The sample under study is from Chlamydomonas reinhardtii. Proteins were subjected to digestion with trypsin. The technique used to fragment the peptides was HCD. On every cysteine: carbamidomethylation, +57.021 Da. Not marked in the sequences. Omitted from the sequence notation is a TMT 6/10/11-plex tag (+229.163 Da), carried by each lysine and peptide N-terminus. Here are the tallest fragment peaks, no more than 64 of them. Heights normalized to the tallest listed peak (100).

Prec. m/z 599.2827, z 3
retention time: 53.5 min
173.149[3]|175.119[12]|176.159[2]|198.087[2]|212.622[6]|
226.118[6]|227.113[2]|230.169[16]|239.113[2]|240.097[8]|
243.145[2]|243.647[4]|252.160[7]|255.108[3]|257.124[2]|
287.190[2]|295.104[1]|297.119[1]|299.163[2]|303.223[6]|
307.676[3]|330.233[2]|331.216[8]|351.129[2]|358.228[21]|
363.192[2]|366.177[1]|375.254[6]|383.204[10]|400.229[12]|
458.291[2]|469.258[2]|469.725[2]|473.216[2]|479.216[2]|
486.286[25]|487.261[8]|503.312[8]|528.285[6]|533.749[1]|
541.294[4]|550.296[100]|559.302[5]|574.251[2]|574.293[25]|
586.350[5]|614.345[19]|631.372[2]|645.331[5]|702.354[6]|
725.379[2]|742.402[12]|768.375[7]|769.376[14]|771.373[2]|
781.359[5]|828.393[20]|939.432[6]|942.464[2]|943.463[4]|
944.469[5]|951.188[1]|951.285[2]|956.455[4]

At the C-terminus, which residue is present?
That is arginine (R).

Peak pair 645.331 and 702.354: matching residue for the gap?
Observed difference: 57.023. Matching residue: glycine (G). Residue mass: 57.021.

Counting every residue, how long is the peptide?
14 amino acid residues.

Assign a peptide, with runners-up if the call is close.
QQQQQGS[Phospho]GASSPQR
How sure: 0.99
Competing matches: nothing close

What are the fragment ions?
mz,ion
175.119,y1
226.118,internal PQ
230.169,cleaved tag
257.124,internal QQ
330.233,a1
358.228,b1
383.204,y3-NH3
400.229,y3
458.291,a2
469.258,b2-NH3
486.286,b2
487.261,y4
574.293,y5
586.350,a3
614.345,b3
645.331,y6
702.354,y7
725.379,b4-NH3
742.402,b4
771.373,y8-H3PO4
828.393,y9-H3PO4
956.455,y10-H3PO4

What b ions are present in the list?
b1, b2, b3 and b4.

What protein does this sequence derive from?
Alpha-tubulin N-acetyltransferase (CHLRE_07g345150v5, A0A2K3DKX5), residues 330 to 343.